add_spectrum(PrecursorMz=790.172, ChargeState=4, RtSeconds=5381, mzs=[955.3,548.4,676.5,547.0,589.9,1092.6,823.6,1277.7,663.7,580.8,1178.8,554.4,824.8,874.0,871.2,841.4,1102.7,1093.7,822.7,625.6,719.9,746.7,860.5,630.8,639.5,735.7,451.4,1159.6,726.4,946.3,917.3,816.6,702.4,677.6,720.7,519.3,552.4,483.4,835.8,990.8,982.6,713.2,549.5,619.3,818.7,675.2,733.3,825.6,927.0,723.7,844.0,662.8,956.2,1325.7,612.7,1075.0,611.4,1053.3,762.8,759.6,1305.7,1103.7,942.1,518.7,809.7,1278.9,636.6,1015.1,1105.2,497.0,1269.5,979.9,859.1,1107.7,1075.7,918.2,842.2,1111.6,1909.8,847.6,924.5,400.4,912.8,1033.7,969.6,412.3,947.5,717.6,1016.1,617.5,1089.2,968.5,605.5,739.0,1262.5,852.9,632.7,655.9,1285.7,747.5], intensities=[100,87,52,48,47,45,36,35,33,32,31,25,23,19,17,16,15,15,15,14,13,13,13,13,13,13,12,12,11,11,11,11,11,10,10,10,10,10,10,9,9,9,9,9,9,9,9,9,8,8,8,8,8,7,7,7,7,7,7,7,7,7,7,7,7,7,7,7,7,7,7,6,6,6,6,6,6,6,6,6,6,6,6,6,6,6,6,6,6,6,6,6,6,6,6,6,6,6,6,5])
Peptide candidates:
- [iTRAQ8plex]-ELAAEM[Oxidation]AAAFLNENLPESIFGAPK[iTRAQ8plex] | 99%
Modifications: an iTRAQ 8-plex tag on the N-terminus, oxidation on M6 and an iTRAQ 8-plex tag on K24
Calculated monoisotopic mass: 3156.6627 Da
Cleavages seen: 14 of 23
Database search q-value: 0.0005
Measured neutral mass: 3156.659 Da
Order not shown by the fragments: E1-E5, N12-E13, N14-L15, P16-S18
What each peak is:
412.3	y5^2
451.4	y1
483.4	b6^2
519.3	a2
548.4	y2
549.5	y2 iso1
554.4	b8^2
589.9	b9^2
619.3	y3
625.6	y9^2
663.7	b10^2
676.5	y4
677.6	y4 iso1
719.9	b11^2
739.0	y11^2
818.7	b5
823.6	y5
824.8	y5 iso1
841.4	b13^2
860.5	y13^2
917.3	y14^2
946.3	b15-H2O^2
955.3	b15^2
990.8	y15^2
1102.7	b18-H2O^2
1107.7	b8
1111.6	b18^2
1178.8	b9
1305.7	b22^2
1325.7	b10

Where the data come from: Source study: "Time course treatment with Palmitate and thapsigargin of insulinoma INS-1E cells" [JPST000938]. Origin (species): Rattus rattus. Enzyme used for proteolysis: trypsin. The instrument was LTQ Orbitrap Velos, and the fragmentation method was CID. Expect fragment mass errors of up to 0.5 m/z.